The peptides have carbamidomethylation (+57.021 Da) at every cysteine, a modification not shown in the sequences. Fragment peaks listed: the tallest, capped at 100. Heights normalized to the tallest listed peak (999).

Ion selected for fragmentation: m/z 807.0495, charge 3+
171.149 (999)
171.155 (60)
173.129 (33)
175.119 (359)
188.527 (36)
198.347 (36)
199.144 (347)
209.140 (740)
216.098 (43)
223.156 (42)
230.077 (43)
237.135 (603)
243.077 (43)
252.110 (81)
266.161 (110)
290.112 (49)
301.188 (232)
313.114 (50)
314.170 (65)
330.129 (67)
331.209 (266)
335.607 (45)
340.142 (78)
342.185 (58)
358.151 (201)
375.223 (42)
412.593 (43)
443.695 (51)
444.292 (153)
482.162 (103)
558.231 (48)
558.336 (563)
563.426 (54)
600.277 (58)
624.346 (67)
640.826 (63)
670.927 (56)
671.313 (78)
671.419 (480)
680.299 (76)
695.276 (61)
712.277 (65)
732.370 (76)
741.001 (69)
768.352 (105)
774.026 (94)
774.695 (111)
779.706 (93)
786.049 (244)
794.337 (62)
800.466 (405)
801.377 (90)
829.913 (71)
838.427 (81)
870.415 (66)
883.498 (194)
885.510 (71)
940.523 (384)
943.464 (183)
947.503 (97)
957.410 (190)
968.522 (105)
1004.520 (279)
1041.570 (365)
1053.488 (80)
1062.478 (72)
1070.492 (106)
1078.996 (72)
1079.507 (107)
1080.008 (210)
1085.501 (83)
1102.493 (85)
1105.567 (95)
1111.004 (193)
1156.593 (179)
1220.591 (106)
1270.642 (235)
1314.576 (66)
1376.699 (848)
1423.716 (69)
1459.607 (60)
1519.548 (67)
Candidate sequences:
#1 VVDDNHNYKNDTGM[+15.9949]ELNLGVR [secure, 99%]
PTMs: oxidation on M14
Formula: C100H159N31O37S
Error: +1.4 ppm
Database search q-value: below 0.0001
Source protein: Exported protein (VSAL_I2039, B6EHR2)
Position in protein: 101-121
Protein's organism: Aliivibrio salmonicida
Observed mass: 2418.127 Da
Order not shown by the fragments: D4-H6, G19-V20
Peak annotations: 171.149 a2, 558.336 y5, 671.419 y6, 800.466 y7, 940.523 y9-CH4SO, 1041.570 y10-CH4SO, 175.119 y1, 199.144 b2, 1004.520 y9, 331.209 y3, 1270.642 y12-CH4SO, 1080.008 y19-CH4SO^2 M+2, 883.498 y8-CH4SO, 1111.004 y19^2, 957.410 b8, 1156.593 y11-CH4SO, 444.292 y4, 1079.507 y19-CH4SO^2 M+1, 1220.591 y11, 482.162 int DDNH, 947.503 y8, 1105.567 y10, 774.026 y20^3, 801.377 precursor-NH3^3, 1102.493 y19-NH3^2, 1085.501 b9, 252.110 int NH, 838.427 y15-CH4SO^2, 1053.488 y18^2, 680.299 b6, 1078.996 y19-CH4SO^2, 741.001 y19^3, 330.129 int VDD, 870.415 y15^2, 1314.576 b11, 314.170 b3, 794.337 b7, 600.277 b10^2, 230.077 int DN

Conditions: The sample was taken from Aliivibrio salmonicida LFI1238. Experimental condition: strain: LFI1238; medium: minimal medium with 1% beta-chitin as sole carbon source; time: mid-exponential phase. The proteins were cleaved with trypsin. Run on Q Exactive, fragmented with HCD.